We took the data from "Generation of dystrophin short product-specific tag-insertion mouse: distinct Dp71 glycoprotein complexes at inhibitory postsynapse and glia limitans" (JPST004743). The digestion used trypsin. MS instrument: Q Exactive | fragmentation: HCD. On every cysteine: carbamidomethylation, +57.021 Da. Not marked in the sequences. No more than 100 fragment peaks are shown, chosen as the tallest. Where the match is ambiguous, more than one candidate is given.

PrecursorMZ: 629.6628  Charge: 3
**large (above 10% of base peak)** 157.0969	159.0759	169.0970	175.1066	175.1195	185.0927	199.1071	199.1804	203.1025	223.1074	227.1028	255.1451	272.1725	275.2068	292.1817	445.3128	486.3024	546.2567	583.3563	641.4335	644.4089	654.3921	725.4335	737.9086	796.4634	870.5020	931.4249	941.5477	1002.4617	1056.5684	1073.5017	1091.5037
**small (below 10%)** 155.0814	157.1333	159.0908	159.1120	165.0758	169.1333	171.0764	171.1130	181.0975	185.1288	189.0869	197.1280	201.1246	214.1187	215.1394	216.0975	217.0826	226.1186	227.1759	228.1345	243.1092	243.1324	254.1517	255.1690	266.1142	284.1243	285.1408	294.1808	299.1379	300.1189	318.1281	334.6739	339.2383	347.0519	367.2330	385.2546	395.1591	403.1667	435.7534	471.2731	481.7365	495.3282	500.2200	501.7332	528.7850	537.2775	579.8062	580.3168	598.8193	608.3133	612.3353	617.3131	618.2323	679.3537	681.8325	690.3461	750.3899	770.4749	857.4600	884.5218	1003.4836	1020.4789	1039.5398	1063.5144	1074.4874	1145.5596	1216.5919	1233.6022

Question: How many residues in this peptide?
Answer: 19 residues long.

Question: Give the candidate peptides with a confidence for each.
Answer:
  EGPEPRPEGAAAAAPTLPR (0.99)

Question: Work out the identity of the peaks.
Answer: a2 at 159.0759, y1 at 175.1195, int(AAA) at 214.1187, y2-NH3 at 255.1451, b3-H2O at 266.1142, y2 at 272.1725, b3 at 284.1243, y5 2+ at 292.1817, y3 at 385.2546, b4-H2O at 395.1591, y4 at 486.3024, b10-H2O 2+ at 501.7332, int(PRPEG) at 537.2775, b11 2+ at 546.2567, y5 at 583.3563, int(PRPEGA) at 608.3133, y6 at 654.3921, y7 at 725.4335, y15 2+ at 737.9086, y8 at 796.4634, b9-H2O at 931.4249, b10-H2O at 1002.4617, b10 at 1020.4789, a11 at 1063.5144, b11-H2O at 1073.5017, b11-NH3 at 1074.4874, b11 at 1091.5037, b13 at 1233.6022